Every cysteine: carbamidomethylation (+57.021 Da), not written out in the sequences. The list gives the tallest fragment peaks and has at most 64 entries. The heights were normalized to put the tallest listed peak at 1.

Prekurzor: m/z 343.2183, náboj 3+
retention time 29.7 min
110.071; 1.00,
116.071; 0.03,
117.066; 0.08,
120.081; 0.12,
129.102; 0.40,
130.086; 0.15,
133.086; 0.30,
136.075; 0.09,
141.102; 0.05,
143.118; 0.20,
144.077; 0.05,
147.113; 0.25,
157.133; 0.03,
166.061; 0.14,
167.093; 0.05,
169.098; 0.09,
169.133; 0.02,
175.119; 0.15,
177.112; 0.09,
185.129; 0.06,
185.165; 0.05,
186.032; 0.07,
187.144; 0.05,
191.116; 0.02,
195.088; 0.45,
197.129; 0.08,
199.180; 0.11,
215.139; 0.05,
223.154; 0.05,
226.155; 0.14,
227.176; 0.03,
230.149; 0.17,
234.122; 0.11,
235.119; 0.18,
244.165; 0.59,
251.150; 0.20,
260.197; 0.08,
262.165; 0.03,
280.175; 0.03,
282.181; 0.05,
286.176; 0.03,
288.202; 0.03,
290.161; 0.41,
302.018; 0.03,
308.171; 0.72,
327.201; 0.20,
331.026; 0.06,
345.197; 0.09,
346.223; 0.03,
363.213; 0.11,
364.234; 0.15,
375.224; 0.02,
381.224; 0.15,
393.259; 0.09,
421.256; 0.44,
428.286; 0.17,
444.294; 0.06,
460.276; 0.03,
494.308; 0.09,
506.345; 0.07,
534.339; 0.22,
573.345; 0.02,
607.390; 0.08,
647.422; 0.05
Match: HGLLLIHPK
Probability: 99%
PTMs: none
Calculated monoisotopic mass: 1026.6338 Da
Backbone bonds with an ion: 7 of 8
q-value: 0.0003
Measured neutral mass: 1026.633 Da
Explained peaks:
110.071  imm(H)
129.102  y1-H2O
130.086  y1-NH3
147.113  y1
167.093  a2
191.116  y3++
195.088  b2
199.180  int(LL-CO)
223.154  int(IH-CO)
226.155  y2-H2O
227.176  int(LL)
235.119  int(HP)
244.165  y2
251.150  int(IH)
280.175  a3
290.161  b3-H2O
308.171  b3
363.213  y3-H2O
364.234  int(LIH)
381.224  y3
393.259  a4
421.256  b4
494.308  y4
506.345  a5
534.339  b5
607.390  y5
647.422  b6

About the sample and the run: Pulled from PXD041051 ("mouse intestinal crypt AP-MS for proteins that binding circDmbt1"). Organism: Mus musculus. Experimental condition: material: intestinal crypt protein extract; treatment: control RNA probe pull-down; extract: biotin RNA probe pull-down eluate. Proteolysis was carried out with trypsin. Instrument: Q Exactive (fragmentation by HCD).